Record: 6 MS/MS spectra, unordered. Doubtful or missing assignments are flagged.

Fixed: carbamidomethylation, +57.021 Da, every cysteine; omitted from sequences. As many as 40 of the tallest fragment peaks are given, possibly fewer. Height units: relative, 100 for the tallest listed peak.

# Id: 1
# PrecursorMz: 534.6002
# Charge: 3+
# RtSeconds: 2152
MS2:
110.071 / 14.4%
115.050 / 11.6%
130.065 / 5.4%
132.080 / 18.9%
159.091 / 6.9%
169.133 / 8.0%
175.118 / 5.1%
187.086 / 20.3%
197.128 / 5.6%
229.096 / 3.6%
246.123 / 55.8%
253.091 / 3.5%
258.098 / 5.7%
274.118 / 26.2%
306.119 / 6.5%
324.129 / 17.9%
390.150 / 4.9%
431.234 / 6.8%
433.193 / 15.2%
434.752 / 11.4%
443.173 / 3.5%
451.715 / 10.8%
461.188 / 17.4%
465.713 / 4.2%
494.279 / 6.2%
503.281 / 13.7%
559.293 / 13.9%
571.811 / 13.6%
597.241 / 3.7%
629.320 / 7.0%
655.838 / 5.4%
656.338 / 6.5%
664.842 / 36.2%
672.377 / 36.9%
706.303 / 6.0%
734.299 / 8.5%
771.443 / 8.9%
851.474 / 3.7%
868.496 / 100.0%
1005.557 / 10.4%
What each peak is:
y1+ +R	175.12
y3+ +QQ	431.23
y4+ +Q	559.29
y5+ +L	672.38
y6+ +V	771.44
y7+ +P	868.50
y7++	434.75
y8+ +H	1005.56
y8++	503.28
y9++ +H	571.81
y10++ +D	629.32
y11++ +A	664.84
b2+ +SW	274.12
b5+ +ADH	597.24
b6+ +H	734.30
b8++ +PV	465.71
y7-NH3+	851.47
y11-H2O++	655.84
a2+	246.12
a6+	706.30
int PV-CO	169.13
int PV	197.13
int DH	253.09
int ADH	324.13
int DHH	390.15
int ADHH	461.19
Imm-H	110.07
Imm-W	159.09
y11-H2O++ 13C	656.34
Suggested sequence: SWADHHPVLQQQR - 99%

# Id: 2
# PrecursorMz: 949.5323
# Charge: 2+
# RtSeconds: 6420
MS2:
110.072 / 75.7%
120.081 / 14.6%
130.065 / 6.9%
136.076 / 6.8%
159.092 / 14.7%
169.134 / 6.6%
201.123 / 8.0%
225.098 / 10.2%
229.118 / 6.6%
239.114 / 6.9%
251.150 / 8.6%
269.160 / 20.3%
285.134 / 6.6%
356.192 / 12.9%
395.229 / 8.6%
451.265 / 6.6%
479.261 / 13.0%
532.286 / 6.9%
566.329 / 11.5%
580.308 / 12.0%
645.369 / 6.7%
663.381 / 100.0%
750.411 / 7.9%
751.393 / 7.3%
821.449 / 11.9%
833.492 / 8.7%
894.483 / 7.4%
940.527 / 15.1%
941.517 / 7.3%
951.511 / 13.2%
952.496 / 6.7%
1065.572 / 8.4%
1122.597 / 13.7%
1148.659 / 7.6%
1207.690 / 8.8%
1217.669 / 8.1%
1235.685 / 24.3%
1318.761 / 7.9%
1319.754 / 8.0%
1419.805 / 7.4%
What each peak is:
y2+ +HI	269.16
y3+ +S	356.19
y5+ +PL	566.33
y6+ +P	663.38
y8+ +GL	833.49
y11+ +AML	1148.66
y13+ +GL	1318.76
y14+ +T	1419.81
b2+ +EV	229.12
b4+ +LH	479.26
b5+ +T	580.31
b7+ +GL	750.41
b8+ +A	821.45
b9+ +M	952.50
b10+ +L	1065.57
b11+ +G	1122.60
b12+ +L	1235.69
y2-H2O+	251.15
y4-H2O+	451.27
y6-H2O+	645.37
b12-H2O+	1217.67
a2+	201.12
a12+	1207.69
parent-H2O++	940.53
int SH	225.10
int HT	239.11
int PPLS	395.23
int PPLSH	532.29
Imm-H	110.07
y13+ 13C	1319.75
Suggested sequence: EVLHTGLAMLGLPPLSHI - 99%

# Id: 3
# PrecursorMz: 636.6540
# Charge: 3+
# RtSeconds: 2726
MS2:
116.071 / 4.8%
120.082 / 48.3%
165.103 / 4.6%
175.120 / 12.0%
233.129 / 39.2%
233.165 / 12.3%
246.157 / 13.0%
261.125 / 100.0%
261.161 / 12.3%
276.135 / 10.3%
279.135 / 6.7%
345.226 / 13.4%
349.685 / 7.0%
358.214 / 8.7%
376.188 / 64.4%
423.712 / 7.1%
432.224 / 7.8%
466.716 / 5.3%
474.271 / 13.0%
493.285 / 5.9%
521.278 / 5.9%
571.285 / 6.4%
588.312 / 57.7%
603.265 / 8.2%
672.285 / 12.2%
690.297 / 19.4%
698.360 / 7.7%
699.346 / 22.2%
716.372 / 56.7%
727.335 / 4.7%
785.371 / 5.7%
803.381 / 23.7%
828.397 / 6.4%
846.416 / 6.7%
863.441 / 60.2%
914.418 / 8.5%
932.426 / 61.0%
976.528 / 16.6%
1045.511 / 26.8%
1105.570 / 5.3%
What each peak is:
y1+ +R	175.12
y2+ +A	246.16
y3+ +V	345.23
y4+ +E	474.27
y5+ +N	588.31
y6+ +Q	716.37
y7+ +F	863.44
y7++	432.22
y8+ +I	976.53
y9+ +E	1105.57
b5+	603.27
b6+ +S	690.30
b7+ +L	803.38
b8+ +E	932.43
b8++	466.72
b9+ +I	1045.51
y5-NH3+	571.29
y6-H2O+	698.36
y6-NH3+	699.35
y6-H2O++	349.69
y7-NH3+	846.42
y7-NH3++	423.71
b6-H2O+	672.29
b7-H2O+	785.37
b8-H2O+	914.42
int IF-CO	233.17
int IF	261.16
int FQ	276.14
Imm-F	120.08
Suggested sequence: KEDTESLEIFQNEVAR - 99%

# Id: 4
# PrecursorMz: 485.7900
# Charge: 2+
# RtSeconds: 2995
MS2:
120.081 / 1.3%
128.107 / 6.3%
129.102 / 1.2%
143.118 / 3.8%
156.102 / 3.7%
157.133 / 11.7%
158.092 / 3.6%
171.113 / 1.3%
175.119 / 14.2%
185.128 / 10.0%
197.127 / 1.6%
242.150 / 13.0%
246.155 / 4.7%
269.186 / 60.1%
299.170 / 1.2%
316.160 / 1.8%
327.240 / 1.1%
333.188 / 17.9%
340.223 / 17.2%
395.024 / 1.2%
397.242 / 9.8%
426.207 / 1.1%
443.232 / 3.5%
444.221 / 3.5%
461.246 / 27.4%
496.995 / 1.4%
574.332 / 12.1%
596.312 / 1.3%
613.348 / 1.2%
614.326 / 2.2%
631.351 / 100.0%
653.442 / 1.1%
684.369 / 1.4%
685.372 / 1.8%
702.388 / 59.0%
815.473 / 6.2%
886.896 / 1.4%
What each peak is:
y1+ +R	175.12
y2+ +A	246.16
y3+ +S	333.19
y4+ +Q	461.25
y5+ +L	574.33
y6+ +G	631.35
y7+ +A	702.39
y8+ +L	815.47
b1+ +[Acetyl]-L	156.10
b2+ +L	269.19
b3+ +A	340.22
b4+ +G	397.24
y1-NH3+	158.09
y3-NH3+	316.16
y4-H2O+	443.23
y4-NH3+	444.22
y6-NH3+	614.33
a1+	128.11
int GL-CO	143.12
int LA-CO	157.13
int GL	171.11
int LA	185.13
int LQ	242.15
int GLQ	299.17
Suggested sequence: [Acetyl]-LLAGLQSAR - 90%

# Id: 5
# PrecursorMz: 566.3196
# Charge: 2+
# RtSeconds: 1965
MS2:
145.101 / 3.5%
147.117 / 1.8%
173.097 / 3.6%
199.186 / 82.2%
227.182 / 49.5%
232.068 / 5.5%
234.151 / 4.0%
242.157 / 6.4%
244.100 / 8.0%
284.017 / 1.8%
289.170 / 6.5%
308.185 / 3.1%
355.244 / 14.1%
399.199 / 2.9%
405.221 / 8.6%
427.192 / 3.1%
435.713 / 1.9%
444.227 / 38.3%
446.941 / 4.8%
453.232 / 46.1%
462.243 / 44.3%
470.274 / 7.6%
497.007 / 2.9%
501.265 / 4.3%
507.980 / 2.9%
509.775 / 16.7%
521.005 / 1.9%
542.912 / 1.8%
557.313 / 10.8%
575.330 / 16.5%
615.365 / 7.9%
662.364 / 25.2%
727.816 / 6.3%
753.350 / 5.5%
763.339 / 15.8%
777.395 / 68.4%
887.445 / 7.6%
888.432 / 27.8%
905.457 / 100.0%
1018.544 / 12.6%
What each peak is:
y9+	905.46
y9++	453.23
y10+ +L	1018.54
y10++	509.78
y5-H2O+	444.23
y9-H2O+	887.45
y9-NH3+	888.43
y10-NH3++	501.27
parent-H2O++	557.31
Suggested sequence: LLKDSLGGNSK - 60%

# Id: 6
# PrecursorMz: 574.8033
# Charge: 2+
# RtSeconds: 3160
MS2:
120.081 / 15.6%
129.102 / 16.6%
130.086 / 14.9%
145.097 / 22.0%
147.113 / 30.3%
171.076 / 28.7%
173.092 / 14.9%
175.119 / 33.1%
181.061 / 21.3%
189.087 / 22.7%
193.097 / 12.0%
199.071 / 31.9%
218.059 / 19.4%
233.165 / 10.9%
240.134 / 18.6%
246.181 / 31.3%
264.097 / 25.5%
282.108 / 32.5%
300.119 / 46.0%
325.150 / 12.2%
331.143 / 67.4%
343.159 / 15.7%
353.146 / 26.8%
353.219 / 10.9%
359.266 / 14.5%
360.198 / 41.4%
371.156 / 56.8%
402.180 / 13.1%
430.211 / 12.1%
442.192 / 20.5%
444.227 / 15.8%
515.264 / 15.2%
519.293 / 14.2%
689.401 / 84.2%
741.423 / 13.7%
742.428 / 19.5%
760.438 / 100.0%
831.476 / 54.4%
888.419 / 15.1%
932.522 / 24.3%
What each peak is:
y1+ +K	147.11
y2+ +V	246.18
y3+ +L	359.27
y4+ +C	519.29
y6+ +LG	689.40
y7+ +A	760.44
y8+ +A	831.48
y9+ +T	932.52
y1-H2O+	129.10
y1-NH3+	130.09
b2-H2O+	199.07
b3-H2O+	300.12
b4-H2O+	371.16
b5-H2O+	442.19
a2+	189.09
int TA-CO	145.10
int TA	173.09
int GC	218.06
int LGC	331.14
int ALGC	402.18
int GCLV	430.21
int LGCL	444.23
Suggested sequence: ESTAALGCLVK - 99%

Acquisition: The sample derives from Homo sapiens. Peptides were fragmented with HCD.